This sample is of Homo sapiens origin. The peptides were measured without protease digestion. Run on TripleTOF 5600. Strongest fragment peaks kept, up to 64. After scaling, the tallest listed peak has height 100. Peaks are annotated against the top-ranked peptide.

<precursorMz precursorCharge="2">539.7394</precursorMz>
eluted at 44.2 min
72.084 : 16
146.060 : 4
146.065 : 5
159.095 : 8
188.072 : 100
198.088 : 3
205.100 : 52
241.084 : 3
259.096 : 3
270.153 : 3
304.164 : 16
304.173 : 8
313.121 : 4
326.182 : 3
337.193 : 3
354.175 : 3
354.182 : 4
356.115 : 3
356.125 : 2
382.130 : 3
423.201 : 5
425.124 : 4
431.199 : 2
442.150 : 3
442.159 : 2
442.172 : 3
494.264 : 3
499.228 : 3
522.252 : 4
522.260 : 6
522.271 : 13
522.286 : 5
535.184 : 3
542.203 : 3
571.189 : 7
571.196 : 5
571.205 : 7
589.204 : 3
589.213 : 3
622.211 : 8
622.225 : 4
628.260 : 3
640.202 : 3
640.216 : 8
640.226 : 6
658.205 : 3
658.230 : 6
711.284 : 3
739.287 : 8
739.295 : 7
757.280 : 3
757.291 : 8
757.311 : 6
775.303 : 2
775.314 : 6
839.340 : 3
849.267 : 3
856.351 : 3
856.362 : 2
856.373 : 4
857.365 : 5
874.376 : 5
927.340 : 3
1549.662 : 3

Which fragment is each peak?
205.100 y1; 241.084 b2-H2O; 259.096 b2; 304.164 y2; 356.115 b3-H2O; 571.196 b5-H2O; 589.213 b5; 658.230 b6-H2O; 757.291 b7-H2O; 775.314 b7; 856.373 b8-H2O; 857.365 b8-NH3; 874.376 b8

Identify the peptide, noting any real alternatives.
1. EEDNTSVVW: 99%